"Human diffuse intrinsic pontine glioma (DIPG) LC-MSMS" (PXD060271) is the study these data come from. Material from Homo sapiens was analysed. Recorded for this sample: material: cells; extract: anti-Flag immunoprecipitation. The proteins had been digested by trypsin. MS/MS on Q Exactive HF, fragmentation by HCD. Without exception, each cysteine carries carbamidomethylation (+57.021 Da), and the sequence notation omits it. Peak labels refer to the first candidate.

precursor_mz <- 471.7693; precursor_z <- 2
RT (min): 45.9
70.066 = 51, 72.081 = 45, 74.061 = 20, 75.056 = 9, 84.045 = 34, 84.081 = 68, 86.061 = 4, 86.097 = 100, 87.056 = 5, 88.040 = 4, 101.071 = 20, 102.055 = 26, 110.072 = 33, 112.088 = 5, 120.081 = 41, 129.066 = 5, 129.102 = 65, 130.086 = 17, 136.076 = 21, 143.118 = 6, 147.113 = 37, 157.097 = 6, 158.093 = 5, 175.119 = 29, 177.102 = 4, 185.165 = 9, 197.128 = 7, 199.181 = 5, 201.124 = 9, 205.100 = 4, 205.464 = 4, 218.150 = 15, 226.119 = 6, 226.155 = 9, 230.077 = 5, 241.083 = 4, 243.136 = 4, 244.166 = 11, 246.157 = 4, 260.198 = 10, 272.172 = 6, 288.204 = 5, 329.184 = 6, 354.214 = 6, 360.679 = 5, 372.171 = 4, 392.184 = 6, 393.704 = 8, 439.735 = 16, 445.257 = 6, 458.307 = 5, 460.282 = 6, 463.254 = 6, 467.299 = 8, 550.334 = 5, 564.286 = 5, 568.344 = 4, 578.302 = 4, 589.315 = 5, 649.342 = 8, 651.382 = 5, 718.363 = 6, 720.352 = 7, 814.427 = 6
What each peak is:
immonium V	72.081
immonium E-H2O	84.045
immonium K-NH3	84.081
immonium L/I	86.097
immonium E	102.055
y(1)-H2O	129.102
y(1)-NH3	130.086
immonium Y	136.076
y(1)	147.113
y(2)	260.198
internal YVE	392.184
parent-NH3^2	463.254
y(5)	651.382
y(6)	814.427
Top hit: KYVEYLK (confidence 90%)
Theoretical neutral mass: 941.5222 Da | Error: +1.9 ppm | Share of listed intensity explained: 49% | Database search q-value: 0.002 | Protein match: Bromodomain adjacent to zinc finger domain protein 1A (BAZ1A, Q9NRL2) | Position in protein: 387-393 | Residues the ladder does not order: V3-Y5